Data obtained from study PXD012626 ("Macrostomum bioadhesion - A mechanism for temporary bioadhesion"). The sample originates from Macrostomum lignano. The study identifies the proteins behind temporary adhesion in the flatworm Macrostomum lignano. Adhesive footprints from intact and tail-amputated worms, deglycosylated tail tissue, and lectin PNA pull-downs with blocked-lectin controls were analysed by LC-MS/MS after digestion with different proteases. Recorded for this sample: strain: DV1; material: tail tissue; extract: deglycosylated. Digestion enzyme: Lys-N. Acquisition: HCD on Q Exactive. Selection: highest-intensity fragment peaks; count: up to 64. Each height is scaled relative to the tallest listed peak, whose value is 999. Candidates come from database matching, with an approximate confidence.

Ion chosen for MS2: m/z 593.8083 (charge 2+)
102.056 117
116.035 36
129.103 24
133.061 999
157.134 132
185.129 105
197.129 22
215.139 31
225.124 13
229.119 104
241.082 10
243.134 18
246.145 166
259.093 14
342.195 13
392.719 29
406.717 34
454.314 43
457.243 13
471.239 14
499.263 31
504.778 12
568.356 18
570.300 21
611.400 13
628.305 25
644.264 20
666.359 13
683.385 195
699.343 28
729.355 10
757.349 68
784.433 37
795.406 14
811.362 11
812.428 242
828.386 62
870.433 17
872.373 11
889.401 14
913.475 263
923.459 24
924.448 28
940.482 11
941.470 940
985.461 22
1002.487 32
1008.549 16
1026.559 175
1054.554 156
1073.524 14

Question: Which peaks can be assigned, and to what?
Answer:
| m/z | ion |
|---|---|
| 133.061 | y1 |
| 246.145 | y2 |
| 889.401 | y7 |
| 1002.487 | y8 |
| 1073.524 | y9 |
| 185.129 | b2 |
| 454.314 | b4 |
| 568.356 | b5 |
| 683.385 | b6 |
| 342.195 | b6(2+) |
| 812.428 | b7 |
| 406.717 | b7(2+) |
| 941.470 | b8 |
| 471.239 | b8(2+) |
| 1054.554 | b9 |
| 116.035 | y1-NH3 |
| 229.119 | y2-NH3 |
| 872.373 | y7-NH3 |
| 985.461 | y8-NH3 |
| 666.359 | b6-NH3 |
| 795.406 | b7-NH3 |
| 923.459 | b8-H2O |
| 924.448 | b8-NH3 |
| 157.134 | a2 |
| 784.433 | a7 |
| 913.475 | a8 |
| 1026.559 | a9 |
| 215.139 | internal-EL-CO |
| 225.124 | internal-EL-H2O |
| 241.082 | internal-EE-H2O |
| 243.134 | internal-EL |
| 259.093 | internal-EE |
| 499.263 | internal-IRND |
| 102.056 | immonium E |

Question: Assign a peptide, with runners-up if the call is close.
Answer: LAIRNDEELN
Chance of being right: 99%

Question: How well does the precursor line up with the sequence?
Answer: The expected m/z is 593.8068, making the error +2.6 ppm.

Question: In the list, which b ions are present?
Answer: b2, b4, b5, b6, b7, b8 and b9.

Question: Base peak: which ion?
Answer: Assignment for m/z 133.061: y1, i.e. the last residue (N), charge 1+.

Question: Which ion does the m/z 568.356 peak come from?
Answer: m/z 568.356, ion b5, the first 5 residues (LAIRN), charge 1+.